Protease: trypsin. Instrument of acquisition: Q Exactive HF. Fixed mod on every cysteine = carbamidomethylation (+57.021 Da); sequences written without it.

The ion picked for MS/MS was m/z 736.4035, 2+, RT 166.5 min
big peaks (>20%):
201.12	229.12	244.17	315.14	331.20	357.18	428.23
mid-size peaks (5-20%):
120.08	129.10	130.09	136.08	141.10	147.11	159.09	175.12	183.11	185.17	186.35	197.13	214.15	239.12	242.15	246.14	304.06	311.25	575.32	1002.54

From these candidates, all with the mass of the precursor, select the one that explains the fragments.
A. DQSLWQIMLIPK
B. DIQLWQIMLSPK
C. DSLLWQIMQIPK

Selected: B, DIQLWQIMLSPK. Looking at matched b and y ions, we get 2 for A, 7 for B and 2 for C.

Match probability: 99%
Identified fragments: y1-H2O = 129.10, y1-NH3 = 130.09, y1 = 147.11, imm(W) = 159.09, a2 = 201.12, int(IQ-CO) = 214.15, b2 = 229.12, int(IQ) = 242.15, y2 = 244.17, int(WQ) = 315.14, y3 = 331.20, b3 = 357.18, int(QLW) = 428.23, y5 = 575.32, y8 = 1002.54